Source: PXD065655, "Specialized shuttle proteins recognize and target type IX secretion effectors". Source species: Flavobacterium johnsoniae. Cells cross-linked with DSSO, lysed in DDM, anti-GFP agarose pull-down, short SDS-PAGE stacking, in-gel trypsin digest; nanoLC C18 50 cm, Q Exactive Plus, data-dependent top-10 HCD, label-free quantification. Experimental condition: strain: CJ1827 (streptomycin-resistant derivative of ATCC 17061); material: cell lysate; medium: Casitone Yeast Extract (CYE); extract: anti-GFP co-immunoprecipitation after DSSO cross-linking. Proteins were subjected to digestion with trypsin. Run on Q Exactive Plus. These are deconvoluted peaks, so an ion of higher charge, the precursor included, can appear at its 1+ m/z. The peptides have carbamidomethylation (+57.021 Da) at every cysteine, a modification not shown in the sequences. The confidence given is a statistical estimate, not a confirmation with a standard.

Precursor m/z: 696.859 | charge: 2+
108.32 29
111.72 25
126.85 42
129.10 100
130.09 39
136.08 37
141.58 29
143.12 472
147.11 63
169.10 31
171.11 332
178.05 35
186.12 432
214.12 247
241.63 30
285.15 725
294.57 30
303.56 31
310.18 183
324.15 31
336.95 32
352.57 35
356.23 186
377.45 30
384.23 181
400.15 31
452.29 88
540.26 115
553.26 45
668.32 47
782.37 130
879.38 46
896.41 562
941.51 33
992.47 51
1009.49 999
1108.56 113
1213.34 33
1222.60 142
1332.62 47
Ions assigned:
ion	m/z
y1 +K	147.11
y2 +Y	310.18
y4 +TE	540.26
y5 +Q	668.32
y6 +N	782.37
y7 +N	896.41
y8 +L	1009.49
y9 +V	1108.56
y10 +N	1222.60
b2 +AV	171.11
b3 +N	285.15
b4 +V	384.23
y1-H2O	129.10
y1-NH3	130.09
y7-NH3	879.38
y8-NH3	992.47
a2	143.12
a4	356.23
internal VN-CO	186.12
internal VN	214.12
immonium Y	136.08
Peptide call: AVNVLNNQTEYK
Confidence: very strong
Also possible: n/a
PTMs: none | Formula: C60H97N17O21 | Calculated monoisotopic mass: 1391.7045 Da | Matched intensity: 88% | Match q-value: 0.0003 | Protein: Carboxyl-terminal processing protease (SAMN05444388_108149, A0A1M5RHQ0) | Position in protein: 529-540 | Species: Flavobacterium johnsoniae